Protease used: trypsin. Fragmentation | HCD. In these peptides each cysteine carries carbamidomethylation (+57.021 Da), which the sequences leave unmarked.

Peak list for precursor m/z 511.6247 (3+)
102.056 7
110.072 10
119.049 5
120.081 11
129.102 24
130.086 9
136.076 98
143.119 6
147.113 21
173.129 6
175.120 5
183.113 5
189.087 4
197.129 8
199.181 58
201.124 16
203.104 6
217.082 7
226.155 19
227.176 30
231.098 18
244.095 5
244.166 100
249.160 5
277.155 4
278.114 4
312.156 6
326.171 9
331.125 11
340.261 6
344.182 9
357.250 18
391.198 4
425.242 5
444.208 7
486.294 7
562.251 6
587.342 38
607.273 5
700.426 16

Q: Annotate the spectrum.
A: 147.113 [y1 +K], 244.166 [y2 +P], 357.250 [y3 +L], 486.294 [y4 +E], 587.342 [y5 +T], 700.426 [y6 +L], 227.176 [b2 +LI], 340.261 [b3 +L], 129.102 [y1-H2O], 130.086 [y1-NH3], 226.155 [y2-H2O], 199.181 [a2], 173.129 [internal LS-CO], 183.113 [internal LS-H2O], 189.087 [internal SE-CO], 201.124 [internal LS], 203.104 [internal TE-CO], 217.082 [internal SE], 231.098 [internal TE], 244.095 [internal EN], 249.160 [internal YL-CO], 277.155 [internal YL], 278.114 [internal NY], 326.171 [internal LTE-H2O], 331.125 [internal SEN], 344.182 [internal LTE], 391.198 [internal NYL], 444.208 [internal LSEN], 102.056 [Imm-E], 136.076 [Imm-Y]

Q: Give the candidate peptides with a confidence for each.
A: LILSENYLTELPK, very strong

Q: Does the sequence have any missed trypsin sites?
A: Zero.